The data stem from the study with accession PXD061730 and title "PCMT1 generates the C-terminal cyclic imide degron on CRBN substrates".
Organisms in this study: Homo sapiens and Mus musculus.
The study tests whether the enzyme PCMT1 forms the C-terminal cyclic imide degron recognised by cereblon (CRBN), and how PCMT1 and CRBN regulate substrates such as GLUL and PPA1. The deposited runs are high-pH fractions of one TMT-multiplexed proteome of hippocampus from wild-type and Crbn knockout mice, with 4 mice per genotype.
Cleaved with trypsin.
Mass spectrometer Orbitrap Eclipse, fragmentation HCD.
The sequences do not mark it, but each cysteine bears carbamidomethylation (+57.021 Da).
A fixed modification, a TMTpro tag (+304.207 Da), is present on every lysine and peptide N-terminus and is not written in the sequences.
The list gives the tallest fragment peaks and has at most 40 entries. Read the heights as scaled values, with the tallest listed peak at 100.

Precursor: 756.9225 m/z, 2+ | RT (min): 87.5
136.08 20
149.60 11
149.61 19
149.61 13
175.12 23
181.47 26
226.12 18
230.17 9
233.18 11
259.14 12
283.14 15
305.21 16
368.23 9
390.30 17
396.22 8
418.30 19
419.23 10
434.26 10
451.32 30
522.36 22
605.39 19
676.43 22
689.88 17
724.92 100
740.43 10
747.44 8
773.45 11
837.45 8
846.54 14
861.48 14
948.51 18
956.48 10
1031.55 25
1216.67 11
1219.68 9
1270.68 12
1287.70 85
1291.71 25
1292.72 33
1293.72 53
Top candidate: LM[Oxidation]SNALSTVTR (near certain)
Modified residues: oxidation on M2
Calculated monoisotopic mass: 1511.8302 Da
Backbone bonds with an ion: 6 of 10
Observed mass: 1511.830 Da
Order taken from the database: L6-T10
Explained peaks: y1 = 175.12, y2-NH3 = 259.14, tag ion = 305.21, a1 = 390.30, b1 = 418.30, p-CH4SO 2+ = 724.92, y7 = 747.44, b5-CH4SO = 773.45, b5 = 837.45, y8 = 861.48, y9 = 948.51, y10-CH4SO = 1031.55, b9-H2O = 1219.68